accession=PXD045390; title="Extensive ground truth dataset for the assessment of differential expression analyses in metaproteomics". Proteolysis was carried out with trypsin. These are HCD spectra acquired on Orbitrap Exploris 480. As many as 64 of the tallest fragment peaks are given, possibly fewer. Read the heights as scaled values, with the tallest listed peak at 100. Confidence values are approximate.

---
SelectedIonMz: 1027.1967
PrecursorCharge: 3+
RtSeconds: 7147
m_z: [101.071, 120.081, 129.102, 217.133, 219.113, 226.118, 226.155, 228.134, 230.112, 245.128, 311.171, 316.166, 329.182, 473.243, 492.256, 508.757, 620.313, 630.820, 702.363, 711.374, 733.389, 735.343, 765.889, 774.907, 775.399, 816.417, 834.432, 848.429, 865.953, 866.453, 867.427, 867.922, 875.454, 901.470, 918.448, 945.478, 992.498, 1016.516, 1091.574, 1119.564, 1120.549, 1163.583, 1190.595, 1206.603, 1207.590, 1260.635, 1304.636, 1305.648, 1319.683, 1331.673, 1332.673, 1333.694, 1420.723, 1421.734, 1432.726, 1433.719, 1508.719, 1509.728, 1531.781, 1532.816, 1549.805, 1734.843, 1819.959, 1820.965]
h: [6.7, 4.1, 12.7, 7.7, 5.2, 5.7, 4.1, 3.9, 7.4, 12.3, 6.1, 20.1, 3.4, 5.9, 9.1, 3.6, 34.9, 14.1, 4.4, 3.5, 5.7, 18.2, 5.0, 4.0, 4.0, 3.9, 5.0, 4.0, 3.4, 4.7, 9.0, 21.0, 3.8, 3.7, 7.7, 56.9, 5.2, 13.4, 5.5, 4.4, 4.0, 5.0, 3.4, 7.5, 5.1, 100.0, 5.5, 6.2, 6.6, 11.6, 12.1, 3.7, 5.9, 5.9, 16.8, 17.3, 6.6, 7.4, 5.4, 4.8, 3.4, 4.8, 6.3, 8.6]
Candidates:
#1 VKYDNLTGTVDLTQVTAPFAPLN(deam)GAPYGR, probability 99%
Modified residues: deamidation on N23 | Formula: C139H215N35O44 | Matched intensity: 80% | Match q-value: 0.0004 | Order not fixed by the main ion series: V1-N5, G8-T9, N23-A25, P26-R29
Ion assignments:
m/z 492.256: y4
m/z 735.343: y7
m/z 848.429: y8
m/z 945.478: y9
m/z 473.243: y9++
m/z 1016.516: y10
m/z 508.757: y10++
m/z 1163.583: y11
m/z 1260.635: y12
m/z 630.820: y12++
m/z 1331.673: y13
m/z 1432.726: y14
m/z 1531.781: y15
m/z 620.313: b5
m/z 733.389: b6
m/z 834.432: b7
m/z 992.498: b9
m/z 1091.574: b10
m/z 1206.603: b11
m/z 1319.683: b12
m/z 1420.723: b13
m/z 774.907: b14++
m/z 1819.959: b17
m/z 816.417: b7-H2O
m/z 702.363: b13-NH3++
m/z 765.889: b14-H2O++
m/z 865.953: b16-H2O++
m/z 866.453: b16-NH3++
m/z 901.470: b17-H2O++
m/z 217.133: PF-CO internal
m/z 219.113: FA internal
m/z 226.118: GAP internal
m/z 228.134: NL internal
m/z 230.112: TQ internal
m/z 245.128: PF internal
m/z 311.171: NLT-H2O internal
m/z 316.166: APF internal
m/z 329.182: NLT internal
m/z 101.071: imm Q
m/z 120.081: imm F
m/z 1332.673: y13 isotope
m/z 1421.734: b13 isotope
m/z 1433.719: y14 isotope
m/z 1820.965: b17 isotope